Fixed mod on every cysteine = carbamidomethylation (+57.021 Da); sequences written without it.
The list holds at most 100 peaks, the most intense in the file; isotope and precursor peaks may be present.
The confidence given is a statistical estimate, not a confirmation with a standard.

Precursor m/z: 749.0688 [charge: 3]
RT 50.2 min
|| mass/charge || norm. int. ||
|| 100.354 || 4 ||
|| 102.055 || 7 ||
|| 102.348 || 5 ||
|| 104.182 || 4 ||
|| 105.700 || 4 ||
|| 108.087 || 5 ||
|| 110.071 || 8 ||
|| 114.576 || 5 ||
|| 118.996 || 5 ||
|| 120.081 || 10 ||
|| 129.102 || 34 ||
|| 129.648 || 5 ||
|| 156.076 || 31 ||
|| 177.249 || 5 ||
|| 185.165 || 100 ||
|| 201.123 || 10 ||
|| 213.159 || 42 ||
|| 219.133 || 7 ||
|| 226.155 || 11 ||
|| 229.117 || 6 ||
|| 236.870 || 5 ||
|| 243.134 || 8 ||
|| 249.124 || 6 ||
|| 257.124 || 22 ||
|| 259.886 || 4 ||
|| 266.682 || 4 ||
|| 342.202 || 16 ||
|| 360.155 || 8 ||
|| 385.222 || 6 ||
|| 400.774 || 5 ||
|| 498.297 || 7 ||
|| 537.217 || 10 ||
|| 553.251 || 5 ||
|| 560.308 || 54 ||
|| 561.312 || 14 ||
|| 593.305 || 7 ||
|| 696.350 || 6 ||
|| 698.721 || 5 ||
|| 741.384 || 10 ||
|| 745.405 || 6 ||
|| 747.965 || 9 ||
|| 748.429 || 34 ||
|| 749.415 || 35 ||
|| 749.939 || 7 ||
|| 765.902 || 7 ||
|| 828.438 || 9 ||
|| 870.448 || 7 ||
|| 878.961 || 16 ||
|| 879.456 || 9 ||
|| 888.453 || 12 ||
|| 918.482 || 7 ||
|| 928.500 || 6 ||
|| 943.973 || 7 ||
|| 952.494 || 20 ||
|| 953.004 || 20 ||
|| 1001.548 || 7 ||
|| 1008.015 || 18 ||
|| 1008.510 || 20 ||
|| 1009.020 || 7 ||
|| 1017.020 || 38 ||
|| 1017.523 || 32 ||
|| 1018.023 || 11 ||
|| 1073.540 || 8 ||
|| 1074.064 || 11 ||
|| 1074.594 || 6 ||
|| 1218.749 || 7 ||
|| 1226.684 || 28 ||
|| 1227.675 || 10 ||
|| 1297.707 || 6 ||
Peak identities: 156.076 [y1] | 257.124 [y2] | 385.222 [y3] | 498.297 [y4] | 741.384 [y7] | 888.453 [y8] | 1001.548 [y9] | 1226.684 [y11] | 1297.707 [y12] | 828.438 [y15^2] | 878.961 [y16^2] | 952.494 [y17^2] | 1017.020 [y18^2] | 213.159 [b2] | 342.202 [b3] | 870.448 [y8-H2O] | 943.973 [y17-NH3^2] | 1008.015 [y18-H2O^2] | 185.165 [a2] | 226.155 [int PK] | 243.134 [int IE] | 249.124 [int FT] | 102.055 [immonium E] | 110.071 [immonium H] | 120.081 [immonium F] | 879.456 [y16^2+i] | 1008.510 [y18-H2O^2+i] | 1009.020 [y18-H2O^2+2i] | 1017.523 [y18^2+i] | 1018.023 [y18^2+2i]
What it could be:
1. VIEFTEQTAPKIFGGEIKTH | 0.99
Monoisotopic mass: 2244.1790 Da; Mass error: +2.5 ppm; From protein: Protein disulfide-isomerase (P4HB, P07237); Organism: Homo sapiens; Precursor neutral mass: 2244.185 Da; Residues whose order the peaks leave open: V1-I2, E6-T8, P10-K11, G14-E16

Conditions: Sample species: Homo sapiens. Fragmented by HCD.